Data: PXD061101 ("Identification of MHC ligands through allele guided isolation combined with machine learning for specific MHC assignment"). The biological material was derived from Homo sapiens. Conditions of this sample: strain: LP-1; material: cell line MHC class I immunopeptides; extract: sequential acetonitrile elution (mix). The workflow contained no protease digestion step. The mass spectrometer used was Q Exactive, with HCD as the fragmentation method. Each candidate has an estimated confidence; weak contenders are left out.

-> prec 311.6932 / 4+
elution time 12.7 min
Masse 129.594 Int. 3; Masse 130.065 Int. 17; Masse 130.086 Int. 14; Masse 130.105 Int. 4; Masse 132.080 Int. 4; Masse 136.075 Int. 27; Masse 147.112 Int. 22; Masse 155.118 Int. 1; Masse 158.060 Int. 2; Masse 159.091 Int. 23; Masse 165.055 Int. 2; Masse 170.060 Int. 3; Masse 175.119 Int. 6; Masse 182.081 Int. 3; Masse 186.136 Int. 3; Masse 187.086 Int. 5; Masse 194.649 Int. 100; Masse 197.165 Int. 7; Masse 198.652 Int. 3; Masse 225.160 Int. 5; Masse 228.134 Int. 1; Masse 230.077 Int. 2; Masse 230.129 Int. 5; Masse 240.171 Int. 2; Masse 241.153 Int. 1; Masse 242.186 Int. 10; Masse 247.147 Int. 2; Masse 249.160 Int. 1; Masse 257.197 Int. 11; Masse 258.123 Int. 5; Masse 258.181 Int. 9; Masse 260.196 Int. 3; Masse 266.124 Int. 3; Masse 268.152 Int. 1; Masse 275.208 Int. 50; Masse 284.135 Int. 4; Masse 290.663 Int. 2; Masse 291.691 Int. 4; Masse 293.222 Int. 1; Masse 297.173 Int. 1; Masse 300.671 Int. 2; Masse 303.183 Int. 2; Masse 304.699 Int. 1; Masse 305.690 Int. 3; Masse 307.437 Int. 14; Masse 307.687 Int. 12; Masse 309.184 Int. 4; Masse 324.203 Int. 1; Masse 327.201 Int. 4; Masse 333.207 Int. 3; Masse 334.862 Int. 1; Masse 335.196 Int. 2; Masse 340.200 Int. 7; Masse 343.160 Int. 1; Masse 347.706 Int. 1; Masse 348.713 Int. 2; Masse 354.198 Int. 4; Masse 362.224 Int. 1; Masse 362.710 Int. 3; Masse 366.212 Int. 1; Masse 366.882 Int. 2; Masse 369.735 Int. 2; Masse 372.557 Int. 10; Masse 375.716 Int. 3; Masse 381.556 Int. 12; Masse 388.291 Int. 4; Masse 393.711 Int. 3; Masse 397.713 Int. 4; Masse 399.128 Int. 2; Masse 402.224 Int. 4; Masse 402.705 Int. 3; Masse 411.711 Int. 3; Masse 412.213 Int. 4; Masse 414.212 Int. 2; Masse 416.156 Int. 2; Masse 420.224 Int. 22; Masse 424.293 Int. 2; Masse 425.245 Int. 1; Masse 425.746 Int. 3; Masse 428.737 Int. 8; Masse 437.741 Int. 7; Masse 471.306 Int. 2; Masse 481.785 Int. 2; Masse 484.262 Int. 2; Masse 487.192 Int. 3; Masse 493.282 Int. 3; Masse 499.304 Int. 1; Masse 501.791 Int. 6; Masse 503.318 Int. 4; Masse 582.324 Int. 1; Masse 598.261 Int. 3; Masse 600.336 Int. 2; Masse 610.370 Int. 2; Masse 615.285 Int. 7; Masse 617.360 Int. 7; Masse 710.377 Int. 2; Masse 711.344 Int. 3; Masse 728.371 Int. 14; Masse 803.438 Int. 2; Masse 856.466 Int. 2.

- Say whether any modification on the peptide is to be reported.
  No, none.

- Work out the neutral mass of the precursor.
  Applying (m/z − 1.00728) × 4 yields 1242.744 Da.

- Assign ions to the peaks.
  147.11 y(1), 275.21 y(2), 388.29 y(3), 194.65 y(3)^2, 503.32 y(4), 617.36 y(5), 309.18 y(5)^2, 803.44 y(6), 402.22 y(6)^2, 437.74 y(7)^2, 501.79 y(8)^2, 334.86 y(8)^3, 372.56 y(9)^3, 242.19 b(2), 856.47 b(7), 428.74 b(7)^2, 130.09 y(1)-17, 257.20 y(2)-18, 258.18 y(2)-17, 129.59 y(2)-17^2, 186.14 y(3)-17^2, 600.34 y(5)-17, 300.67 y(5)-17^2, 393.71 y(6)-17^2, 225.16 b(2)-17, 424.29 b(4)-17, 610.37 b(5)-17, 305.69 b(5)-17^2, 362.71 b(6)-17^2, 420.22 b(7)-17^2, 307.44 prec-17^4, 230.08 int ND, 230.13 int AW-28, 258.12 int AW, 343.16 int NDI, 416.16 int WND, 487.19 int AWND, 499.30 int LKAW, 159.09 immonium W, 307.69 prec-17^4 isotope

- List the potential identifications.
  KLKAWNDIKK
Assignment confidence: 0.99
Other contenders: none close

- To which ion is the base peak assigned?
  m/z 194.649 represents y(3)^2, namely the last 3 residues (IKK), charge 2+.

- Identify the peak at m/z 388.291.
  The signal at m/z 388.291 is annotated y(3): the last 3 residues (IKK), charge 1+.